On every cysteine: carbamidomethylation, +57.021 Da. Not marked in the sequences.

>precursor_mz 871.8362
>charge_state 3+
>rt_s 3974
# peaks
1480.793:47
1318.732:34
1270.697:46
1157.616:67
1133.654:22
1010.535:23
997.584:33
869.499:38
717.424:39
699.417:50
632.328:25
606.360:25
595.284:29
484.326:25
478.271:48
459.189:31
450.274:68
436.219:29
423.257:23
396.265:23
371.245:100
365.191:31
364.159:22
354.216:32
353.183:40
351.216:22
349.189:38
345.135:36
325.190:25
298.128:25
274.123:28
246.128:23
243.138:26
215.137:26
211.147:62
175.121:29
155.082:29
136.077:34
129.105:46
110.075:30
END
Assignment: FIKPPSPVPGLPLICQGLQSIPVR
ID confidence: very likely, 90%
Molecular formula: C122H201N31O30S
Monoisotopic mass: 2612.4876 Da
Error: -0.3 ppm
Share of listed intensity explained: 30%
Cleavages seen: 7 of 23
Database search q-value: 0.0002
Species: Mus musculus
Measured neutral mass: 2612.487 Da
Order not fixed by the main ion series: F1-L13, Q16-L18, Q19-S20, P22-V23
Ion assignments: 175.121 = y1 +R, 371.245 = y3 +PV, 484.326 = y4 +I, 699.417 = y6 +QS, 997.584 = y9 +QGL, 1157.616 = y10 +C, 1270.697 = y11 +I, 354.216 = y3-NH3, 478.271 = internal PPSPV

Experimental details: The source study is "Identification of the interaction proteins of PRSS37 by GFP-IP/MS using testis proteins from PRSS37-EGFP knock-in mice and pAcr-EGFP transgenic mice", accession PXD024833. Sampled organism(s): Mus musculus. Conditions of this sample: material: testis; genotype: pAcr-EGFP transgenic; extract: anti-GFP immunoprecipitation. Enzymatic digestion was performed using trypsin. Spectrometer: TripleTOF 5600.